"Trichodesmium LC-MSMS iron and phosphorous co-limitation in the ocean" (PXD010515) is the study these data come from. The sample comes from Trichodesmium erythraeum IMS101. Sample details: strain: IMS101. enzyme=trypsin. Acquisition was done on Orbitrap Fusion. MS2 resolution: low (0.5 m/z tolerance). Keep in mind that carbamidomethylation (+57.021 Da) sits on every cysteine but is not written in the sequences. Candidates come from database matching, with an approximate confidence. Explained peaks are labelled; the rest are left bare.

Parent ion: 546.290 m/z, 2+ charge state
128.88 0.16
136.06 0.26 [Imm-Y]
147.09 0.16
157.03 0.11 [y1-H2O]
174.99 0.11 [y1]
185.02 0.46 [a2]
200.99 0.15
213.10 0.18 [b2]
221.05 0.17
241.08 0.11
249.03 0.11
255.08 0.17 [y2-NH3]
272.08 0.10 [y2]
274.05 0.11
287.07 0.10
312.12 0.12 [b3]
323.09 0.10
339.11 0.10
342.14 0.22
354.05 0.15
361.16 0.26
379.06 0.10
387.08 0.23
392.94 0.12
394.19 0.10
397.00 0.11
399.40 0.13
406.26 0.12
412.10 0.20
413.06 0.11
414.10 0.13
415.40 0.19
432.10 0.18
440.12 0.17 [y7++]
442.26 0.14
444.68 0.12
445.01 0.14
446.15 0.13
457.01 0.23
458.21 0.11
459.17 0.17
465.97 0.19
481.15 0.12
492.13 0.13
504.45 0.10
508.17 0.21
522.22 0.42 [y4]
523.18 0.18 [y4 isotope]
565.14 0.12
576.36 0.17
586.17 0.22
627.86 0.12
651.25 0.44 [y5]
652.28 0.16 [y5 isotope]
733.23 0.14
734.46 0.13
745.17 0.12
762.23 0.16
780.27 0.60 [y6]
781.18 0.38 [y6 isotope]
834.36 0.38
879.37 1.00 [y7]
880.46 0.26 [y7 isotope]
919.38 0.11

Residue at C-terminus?
Arginine, written R.

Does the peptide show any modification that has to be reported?
No reportable modification.

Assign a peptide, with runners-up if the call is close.
LVVEESYPR [very strong]